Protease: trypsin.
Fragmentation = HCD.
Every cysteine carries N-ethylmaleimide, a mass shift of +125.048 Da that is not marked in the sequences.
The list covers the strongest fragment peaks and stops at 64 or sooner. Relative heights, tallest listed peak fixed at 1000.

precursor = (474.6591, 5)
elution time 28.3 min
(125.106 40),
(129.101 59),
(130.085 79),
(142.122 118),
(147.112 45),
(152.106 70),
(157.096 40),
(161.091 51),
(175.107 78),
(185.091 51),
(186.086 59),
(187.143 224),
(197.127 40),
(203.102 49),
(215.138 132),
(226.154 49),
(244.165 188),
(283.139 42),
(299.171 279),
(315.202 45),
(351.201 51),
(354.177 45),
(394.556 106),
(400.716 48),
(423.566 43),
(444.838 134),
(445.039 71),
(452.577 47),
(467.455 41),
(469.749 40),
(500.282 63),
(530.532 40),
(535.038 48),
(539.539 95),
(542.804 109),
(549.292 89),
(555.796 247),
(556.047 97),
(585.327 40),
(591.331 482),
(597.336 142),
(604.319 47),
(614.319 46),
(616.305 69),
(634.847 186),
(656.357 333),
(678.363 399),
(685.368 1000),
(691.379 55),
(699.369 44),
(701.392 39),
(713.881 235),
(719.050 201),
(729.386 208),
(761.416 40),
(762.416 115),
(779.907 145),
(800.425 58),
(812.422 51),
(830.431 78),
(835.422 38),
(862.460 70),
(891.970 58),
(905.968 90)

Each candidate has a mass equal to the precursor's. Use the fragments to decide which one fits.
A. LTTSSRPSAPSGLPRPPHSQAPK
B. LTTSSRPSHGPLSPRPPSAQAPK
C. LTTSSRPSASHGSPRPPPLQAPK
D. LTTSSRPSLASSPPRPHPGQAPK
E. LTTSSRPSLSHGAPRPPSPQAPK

Choice D, LTTSSRPSLASSPPRPHPGQAPK. The b and y ions that match come to 9 for A, 9 for B, 10 for C, 20 for D and 11 for E.

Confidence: secure
Ion assignments: 685.368: y20+++, 591.331: y11++, 678.363: y13++, 656.357: y19+++, 299.171: y6++, 713.881: y14++, 187.143: a2, 719.050: y21+++, 244.165: y2, 634.847: y12++, 597.336: y6, 215.138: b2, 542.804: y10++, 394.556: y11+++, 130.085: y1-NH3, 175.107: internal TT-CO, 830.431: b8, 862.460: y17++, 500.282: y5, 129.101: y1-H2O, 186.086: internal GQ, 185.091: internal PS, 812.422: b8-H2O, 203.102: internal TT, 226.154: y2-H2O, 452.577: y13+++, 354.177: internal PGQA, 315.202: y3, 147.112: y1, 423.566: y12+++, 283.139: internal PGQ, 157.096: internal PS-CO, 585.327: internal PPRPH, 197.127: b2-H2O